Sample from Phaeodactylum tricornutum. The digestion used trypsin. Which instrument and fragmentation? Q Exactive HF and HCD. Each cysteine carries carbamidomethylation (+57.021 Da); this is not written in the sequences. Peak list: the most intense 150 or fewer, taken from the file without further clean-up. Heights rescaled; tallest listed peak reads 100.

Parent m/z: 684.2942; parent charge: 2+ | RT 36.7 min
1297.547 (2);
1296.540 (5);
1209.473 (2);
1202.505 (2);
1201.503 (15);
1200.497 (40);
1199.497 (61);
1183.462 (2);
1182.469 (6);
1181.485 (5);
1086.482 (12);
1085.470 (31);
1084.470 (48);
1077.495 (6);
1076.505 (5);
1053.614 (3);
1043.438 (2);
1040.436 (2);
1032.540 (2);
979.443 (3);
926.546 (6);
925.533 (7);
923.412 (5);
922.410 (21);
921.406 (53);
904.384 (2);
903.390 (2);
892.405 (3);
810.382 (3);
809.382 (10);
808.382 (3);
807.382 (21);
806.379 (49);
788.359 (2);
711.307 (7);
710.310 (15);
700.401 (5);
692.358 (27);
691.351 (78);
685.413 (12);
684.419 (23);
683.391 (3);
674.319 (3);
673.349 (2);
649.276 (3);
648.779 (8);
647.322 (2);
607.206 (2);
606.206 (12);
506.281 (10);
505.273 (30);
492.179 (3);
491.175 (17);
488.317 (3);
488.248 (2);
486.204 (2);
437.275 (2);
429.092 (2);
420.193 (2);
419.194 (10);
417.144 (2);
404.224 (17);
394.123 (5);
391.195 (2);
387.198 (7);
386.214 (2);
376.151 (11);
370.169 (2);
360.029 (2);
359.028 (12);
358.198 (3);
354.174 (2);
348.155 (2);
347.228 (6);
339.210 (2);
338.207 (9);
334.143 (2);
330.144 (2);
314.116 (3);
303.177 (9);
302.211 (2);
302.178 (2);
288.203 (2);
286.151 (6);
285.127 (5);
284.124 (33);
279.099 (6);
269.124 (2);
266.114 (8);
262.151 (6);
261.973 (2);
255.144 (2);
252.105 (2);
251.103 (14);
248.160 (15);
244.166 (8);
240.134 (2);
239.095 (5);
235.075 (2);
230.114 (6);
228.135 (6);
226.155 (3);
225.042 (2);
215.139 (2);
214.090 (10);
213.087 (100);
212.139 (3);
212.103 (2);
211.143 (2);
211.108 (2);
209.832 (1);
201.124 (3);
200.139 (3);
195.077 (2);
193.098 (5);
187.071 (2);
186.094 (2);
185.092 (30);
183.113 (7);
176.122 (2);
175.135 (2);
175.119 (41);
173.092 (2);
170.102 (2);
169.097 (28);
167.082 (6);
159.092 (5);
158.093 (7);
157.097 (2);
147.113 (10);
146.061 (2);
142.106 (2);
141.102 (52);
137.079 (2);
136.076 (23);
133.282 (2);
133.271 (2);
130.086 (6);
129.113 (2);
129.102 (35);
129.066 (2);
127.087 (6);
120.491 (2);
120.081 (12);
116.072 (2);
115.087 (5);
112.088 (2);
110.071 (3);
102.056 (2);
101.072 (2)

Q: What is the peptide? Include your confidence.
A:
  APDYDDWTTQR, probability 99%

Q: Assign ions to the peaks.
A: Q immonium = 101.072; R-NH3 immonium = 112.088; R immonium = 129.113; Y immonium = 136.076; Y immonium iso1 = 137.079; a_2 = 141.102; a_2 iso1 = 142.106; y_1-NH3 = 158.093; W immonium = 159.092; b_2 = 169.097; b_2 iso1 = 170.102; y_1 = 175.119; y_1 iso1 = 176.122; internal PD-CO = 185.092; internal PD-CO iso1 = 186.094; internal TQ-H2O = 212.103; internal PD = 213.087; internal PD iso1 = 214.090; internal TQ = 230.114; internal DY-CO = 251.103; internal DY-CO iso1 = 252.105; b_3-H2O = 266.114; internal DY = 279.099; b_3 = 284.124; b_3 iso1 = 285.127; y_2-NH3 = 286.151; y_2 = 303.177; internal PDY = 376.151; y_3-H2O = 386.214; y_3-NH3 = 387.198; internal DYD = 394.123; y_3 = 404.224; y_4-NH3 = 488.248; internal PDYD = 491.175; internal PDYD iso1 = 492.179; y_4 = 505.273; y_4 iso1 = 506.281; internal PDYDD = 606.206; internal PDYDD iso1 = 607.206; y_10^2 = 648.779; y_10^2 iso1 = 649.276; y_5 = 691.351; y_5 iso1 = 692.358; y_6 = 806.379; y_6 iso1 = 807.382; y_6 iso2 = 808.382; y_7-H2O = 903.390; y_7-NH3 = 904.384; y_7 = 921.406; y_7 iso1 = 922.410; y_7 iso2 = 923.412; y_8 = 1084.470; y_8 iso1 = 1085.470; y_8 iso2 = 1086.482; y_9-H2O = 1181.485; y_9-NH3 = 1182.469; y_9 = 1199.497; y_9 iso1 = 1200.497; y_9 iso2 = 1201.503; y_9 iso3 = 1202.505; y_10 = 1296.540; y_10 iso1 = 1297.547

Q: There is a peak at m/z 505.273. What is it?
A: The peak at m/z 505.273 comes from y_4, that is, the last 4 residues (TTQR), charge 1+.

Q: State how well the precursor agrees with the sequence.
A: With a calculated m/z of 684.2968, the error comes to -3.7 ppm.

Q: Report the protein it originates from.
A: Aminoacyl-transfer RNA synthetases class-II family profile domain-containing protein (PHATRDRAFT_44902, B7FW24), residues 242 to 252.

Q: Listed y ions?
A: y1, y2, y3, y4, y5, y6, y7, y8, y9 and y10.